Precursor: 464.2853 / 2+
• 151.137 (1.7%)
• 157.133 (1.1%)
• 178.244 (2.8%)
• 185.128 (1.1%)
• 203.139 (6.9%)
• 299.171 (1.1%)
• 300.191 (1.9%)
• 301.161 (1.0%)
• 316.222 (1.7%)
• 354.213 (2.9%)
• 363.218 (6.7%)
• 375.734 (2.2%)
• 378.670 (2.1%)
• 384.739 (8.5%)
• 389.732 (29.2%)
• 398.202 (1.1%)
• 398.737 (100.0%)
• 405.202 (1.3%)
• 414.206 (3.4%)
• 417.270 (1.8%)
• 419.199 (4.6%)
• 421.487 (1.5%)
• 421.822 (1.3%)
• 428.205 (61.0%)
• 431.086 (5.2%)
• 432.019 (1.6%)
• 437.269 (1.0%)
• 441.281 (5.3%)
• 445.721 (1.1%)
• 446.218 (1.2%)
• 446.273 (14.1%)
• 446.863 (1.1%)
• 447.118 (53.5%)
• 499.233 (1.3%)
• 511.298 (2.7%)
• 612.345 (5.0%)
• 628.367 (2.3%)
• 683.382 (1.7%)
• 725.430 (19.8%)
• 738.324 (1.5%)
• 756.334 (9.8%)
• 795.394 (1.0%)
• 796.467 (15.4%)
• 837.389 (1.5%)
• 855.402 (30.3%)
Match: GRSPLTLAL
Match confidence: fairly high
Close rivals: n/a
Modifications: none
Molecular formula: C41H74N12O12
Monoisotopic mass: 926.5549 Da
Mass error: +1.2 ppm
Intensity explained: 46%
Bond coverage: 5 of 8
Protein match: Midnolin (MIDN, Q504T8)
Position in protein: 135-143
Taxon: Homo sapiens
Stretches of unproven order: G1-S3, P4-L5
Annotated peaks:
| m/z | ion |
|---|---|
| 398.737 | b(8)(2+) |
| 389.732 | b(8)-H2O(2+) |
| 725.430 | b(7) |
| 796.467 | b(8) |
| 203.139 | y(2) |
| 363.218 | b(7)(2+) |
| 612.345 | b(6) |
| 354.213 | b(7)-H2O(2+) |
| 511.298 | b(5) |
| 417.270 | y(4) |
| 316.222 | y(3) |
| 185.128 | y(2)-H2O |
| 301.161 | b(3) |

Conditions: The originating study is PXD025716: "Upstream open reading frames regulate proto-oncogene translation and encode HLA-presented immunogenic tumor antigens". The sample was obtained from Homo sapiens. Experimental condition: material: CD34-enriched hematopoietic progenitor cells from mobilized blood; clinical group: benign (no hematological malignancy); extract: HLA class I peptides (W6/32 immunoaffinity); method: nano-LC-MS/MS, Orbitrap Fusion Lumos, CID, positive. Take into account that no protease digestion was applied to these peptides. Fragmented by CID.